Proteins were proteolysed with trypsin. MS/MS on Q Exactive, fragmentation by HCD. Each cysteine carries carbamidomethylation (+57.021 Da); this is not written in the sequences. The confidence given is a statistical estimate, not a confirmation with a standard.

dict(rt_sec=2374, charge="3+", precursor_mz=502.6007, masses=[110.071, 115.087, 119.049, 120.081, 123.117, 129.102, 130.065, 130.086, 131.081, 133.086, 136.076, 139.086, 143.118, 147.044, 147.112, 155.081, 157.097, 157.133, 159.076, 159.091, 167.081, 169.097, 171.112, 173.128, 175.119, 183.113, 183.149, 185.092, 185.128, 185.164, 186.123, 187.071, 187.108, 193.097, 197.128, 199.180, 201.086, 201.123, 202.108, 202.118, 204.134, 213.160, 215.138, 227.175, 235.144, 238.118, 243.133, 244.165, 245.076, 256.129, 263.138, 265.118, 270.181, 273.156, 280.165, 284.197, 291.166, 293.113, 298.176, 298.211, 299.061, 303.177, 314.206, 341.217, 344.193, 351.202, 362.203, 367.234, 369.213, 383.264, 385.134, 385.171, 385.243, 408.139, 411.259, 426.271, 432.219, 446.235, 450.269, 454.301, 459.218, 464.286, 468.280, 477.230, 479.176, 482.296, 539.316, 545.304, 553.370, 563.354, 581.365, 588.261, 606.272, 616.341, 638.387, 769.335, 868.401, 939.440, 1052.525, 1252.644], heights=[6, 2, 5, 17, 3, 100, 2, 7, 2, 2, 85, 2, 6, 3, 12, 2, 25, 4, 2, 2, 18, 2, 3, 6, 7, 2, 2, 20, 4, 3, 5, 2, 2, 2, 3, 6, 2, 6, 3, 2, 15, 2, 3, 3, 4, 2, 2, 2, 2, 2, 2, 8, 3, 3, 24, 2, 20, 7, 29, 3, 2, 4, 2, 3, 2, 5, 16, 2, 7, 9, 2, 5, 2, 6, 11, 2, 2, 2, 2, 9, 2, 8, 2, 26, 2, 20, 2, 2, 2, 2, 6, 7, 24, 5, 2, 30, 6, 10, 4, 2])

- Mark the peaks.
  147.112 y_1 +K, 204.134 y_2 +G, 291.166 y_3 +S, 362.203 y_4 +A, 477.230 y_5 +D, 606.272 y_6 +Q(deam), 769.335 y_7 +Y, 385.171 y_7²⁺, 868.401 y_8 +V, 939.440 y_9 +A, 1052.525 y_10 +I, 1252.644 y_12 +SL, 157.097 b_2 +GV, 638.387 b_7, 130.086 y_1-NH3, 186.123 y_2-H2O, 187.108 y_2-NH3, 273.156 y_3-H2O, 344.193 y_4-H2O, 459.218 y_5-H2O, 588.261 y_6-H2O, 139.086 b_2-H2O, 129.102 a_2, 131.081 internal-AS-CO, 143.118 internal-AV-CO, 157.133 internal-IA-CO, 159.076 internal-AS, 167.081 internal-PS-H2O, 171.112 internal-AV, 173.128 internal-SL-CO, 183.113 internal-SL-H2O, 185.092 internal-PS, 185.128 internal-IA, 187.071 internal-DA, 197.128 internal-VP, 199.180 internal-LI-CO, 201.123 internal-SL, 227.175 internal-LI, 235.144 internal-VY-CO, 245.076 internal-Q(deam)D, 263.138 internal-VY, 265.118 internal-YQ(deam)-CO, 280.165 internal-PSL-H2O, 284.197 internal-IAV, 293.113 internal-YQ(deam), 298.176 internal-PSL, 298.211 internal-LIA, 314.206 internal-SLI, 385.243 internal-SLIA, 408.139 internal-YQ(deam)D, 411.259 internal-PSLI, 479.176 internal-YQ(deam)DA, 482.296 internal-PSLIA, 581.365 internal-PSLIAV, 136.076 Imm-Y

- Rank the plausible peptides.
  GVPSLIAVYQ(deam)DASGK, probability 99%

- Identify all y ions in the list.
  y1, y2, y3, y4, y5, y6, y7, y8, y9, y10 and y12.

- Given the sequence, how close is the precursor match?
  The calculated m/z equals 502.5997; accordingly, the error equals +2.0 ppm.